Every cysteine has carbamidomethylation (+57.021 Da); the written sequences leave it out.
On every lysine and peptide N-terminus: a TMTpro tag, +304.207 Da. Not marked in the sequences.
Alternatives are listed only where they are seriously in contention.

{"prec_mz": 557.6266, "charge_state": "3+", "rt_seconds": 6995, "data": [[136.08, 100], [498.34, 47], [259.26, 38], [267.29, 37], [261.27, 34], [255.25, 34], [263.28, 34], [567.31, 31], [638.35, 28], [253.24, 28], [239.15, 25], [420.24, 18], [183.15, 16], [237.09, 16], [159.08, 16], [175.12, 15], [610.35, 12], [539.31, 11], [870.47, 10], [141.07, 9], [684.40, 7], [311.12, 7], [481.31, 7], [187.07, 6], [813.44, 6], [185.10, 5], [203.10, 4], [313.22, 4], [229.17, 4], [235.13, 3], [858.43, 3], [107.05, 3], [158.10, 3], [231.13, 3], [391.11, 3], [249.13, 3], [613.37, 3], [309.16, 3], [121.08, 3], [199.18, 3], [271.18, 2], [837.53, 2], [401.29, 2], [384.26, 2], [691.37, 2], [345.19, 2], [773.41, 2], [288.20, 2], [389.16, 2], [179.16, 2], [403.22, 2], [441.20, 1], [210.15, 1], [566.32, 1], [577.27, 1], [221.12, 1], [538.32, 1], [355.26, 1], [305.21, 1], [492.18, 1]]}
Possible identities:
1. DFAYGEADPLIR | firm
Precursor mass error: -3.4 ppm
Protein match: Tubulin tyrosine ligase-like family, member 12 (Ttll12, G3HXU0)
Location: 252-263
Organism: Cricetulus griseus
Precursor neutral mass: 1669.858 Da
Annotated peaks: 136.08 -> imm(Y); 175.12 -> y1; 271.18 -> y2-17; 288.20 -> y2; 305.21 -> intact tag; 384.26 -> y3-17; 401.29 -> y3; 420.24 -> b1; 481.31 -> y4-17; 498.34 -> y4; 539.31 -> a2; 567.31 -> b2; 610.35 -> a3; 613.37 -> y5; 638.35 -> b3; 684.40 -> y6; 813.44 -> y7; 858.43 -> b5; 870.47 -> y8

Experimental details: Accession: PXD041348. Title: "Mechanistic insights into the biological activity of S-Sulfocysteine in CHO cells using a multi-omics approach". The sample comes from Cricetulus griseus. Recorded for this sample: run type: fraction series; strain: CHO-K1 GS; material: cells; extract: tryptic peptides, high pH reversed-phase fraction; fraction: fraction 2. The peptides come from proteins digested with trypsin. The spectra were recorded on timsTOF Pro.